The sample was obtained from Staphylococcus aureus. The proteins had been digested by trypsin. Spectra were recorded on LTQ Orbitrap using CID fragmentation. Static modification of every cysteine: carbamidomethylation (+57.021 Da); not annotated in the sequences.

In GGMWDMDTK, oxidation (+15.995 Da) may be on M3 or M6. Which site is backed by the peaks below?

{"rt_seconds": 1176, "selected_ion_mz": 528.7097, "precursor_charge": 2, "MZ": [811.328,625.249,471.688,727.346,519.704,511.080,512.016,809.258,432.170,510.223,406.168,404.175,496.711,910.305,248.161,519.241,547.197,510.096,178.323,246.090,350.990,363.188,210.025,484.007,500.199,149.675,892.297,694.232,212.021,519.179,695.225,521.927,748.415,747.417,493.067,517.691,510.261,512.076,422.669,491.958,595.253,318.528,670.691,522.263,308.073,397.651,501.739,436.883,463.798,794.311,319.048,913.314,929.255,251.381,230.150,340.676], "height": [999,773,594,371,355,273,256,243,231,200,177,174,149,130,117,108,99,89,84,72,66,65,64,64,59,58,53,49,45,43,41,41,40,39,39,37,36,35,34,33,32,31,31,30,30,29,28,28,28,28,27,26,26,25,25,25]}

A modification at M6 accounts for b4 at 432.170, y5 at 625.249 and y6 at 811.328, whereas one at M3 does not. GGMWDM[+15.9949]DTK, with M6 as the site.

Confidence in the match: high
Peak identities: y2-H2O 230.15 | b3 246.09 | y2 248.16 | y3 363.19 | y6-NH3^2 397.65 | a4 404.18 | y6^2 406.17 | b4 432.17 | y7^2 471.69 | precursor-CH4SO^2 496.71 | y8^2 500.20 | y4 510.22 | precursor-H2O^2 519.70 | b5 547.20 | y5 625.25 | b6 694.23 | b7 809.26 | y6 811.33 | b8-H2O 892.30 | b8 910.31